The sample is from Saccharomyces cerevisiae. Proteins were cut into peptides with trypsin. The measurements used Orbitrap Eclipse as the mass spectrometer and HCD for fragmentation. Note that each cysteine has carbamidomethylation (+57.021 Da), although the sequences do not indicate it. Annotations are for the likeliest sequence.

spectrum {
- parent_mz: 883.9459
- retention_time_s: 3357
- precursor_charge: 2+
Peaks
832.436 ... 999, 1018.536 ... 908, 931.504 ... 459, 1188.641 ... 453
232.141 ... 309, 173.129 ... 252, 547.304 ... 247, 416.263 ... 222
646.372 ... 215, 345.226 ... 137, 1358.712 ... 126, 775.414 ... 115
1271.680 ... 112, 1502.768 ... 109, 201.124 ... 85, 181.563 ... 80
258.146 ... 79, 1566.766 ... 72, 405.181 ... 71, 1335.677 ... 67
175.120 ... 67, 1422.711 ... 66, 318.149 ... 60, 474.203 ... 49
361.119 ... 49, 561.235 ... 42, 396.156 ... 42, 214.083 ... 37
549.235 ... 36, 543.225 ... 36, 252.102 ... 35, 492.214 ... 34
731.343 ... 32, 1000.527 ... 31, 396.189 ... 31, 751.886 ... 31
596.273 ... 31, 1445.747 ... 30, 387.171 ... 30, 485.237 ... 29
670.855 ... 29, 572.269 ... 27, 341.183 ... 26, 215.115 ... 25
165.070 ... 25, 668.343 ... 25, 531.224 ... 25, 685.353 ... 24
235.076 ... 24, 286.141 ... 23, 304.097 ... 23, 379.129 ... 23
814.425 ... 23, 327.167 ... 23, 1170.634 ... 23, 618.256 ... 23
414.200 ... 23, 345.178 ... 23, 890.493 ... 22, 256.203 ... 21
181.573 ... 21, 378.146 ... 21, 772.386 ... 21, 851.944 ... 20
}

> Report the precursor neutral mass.
From (m/z − 1.00728) × 2 we get 1765.877 Da.

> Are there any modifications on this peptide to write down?
Yes. Reportable: oxidation on M6 and acetylation on K7.

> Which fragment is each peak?
173.129,a2
175.120,y1
201.124,b2
215.115,y2-NH3
232.141,y2
235.076,internal SM[+15.9949]
258.146,b3
286.141,internal VGE
318.149,internal M[+15.9949]K[+42.0106]
327.167,b4-H2O
345.178,b4
345.226,y3
379.129,internal GSSM[+15.9949]
387.171,internal SM[+15.9949]K[+42.0106]-H2O
405.181,internal SM[+15.9949]K[+42.0106]
414.200,b5-H2O
416.263,y4
492.214,internal SSM[+15.9949]K[+42.0106]
547.304,y5
561.235,b6-H2O
646.372,y6
668.343,y12(2+)
685.353,b7-CH4SO
731.343,b7-H2O
772.386,b8-CH4SO
775.414,y7
814.425,y8-H2O
832.436,y8
851.944,precursor-CH4SO(2+)
931.504,y9
1000.527,y10-H2O
1018.536,y10
1170.634,y11-H2O
1188.641,y11
1271.680,y12-CH4SO
1335.677,y12
1358.712,y13-CH4SO
1422.711,y13
1445.747,y14-CH4SO
1502.768,y15-CH4SO
1566.766,y15

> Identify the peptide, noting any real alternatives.
1) SIGSSM[+15.9949]K[+42.0106]SVGEVMAIGR, probability 99%

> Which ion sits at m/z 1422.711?
m/z 1422.711 = y13; the last 13 residues (SMKSVGEVMAIGR), charge 1+.

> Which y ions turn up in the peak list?
y1, y2, y3, y4, y5, y6, y7, y8, y9, y10, y11, y12, y13 and y15.

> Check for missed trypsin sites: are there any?
Missed cleavages: none.

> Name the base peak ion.
That peak, m/z 832.436, is y8: the last 8 residues (GEVMAIGR), charge 1+.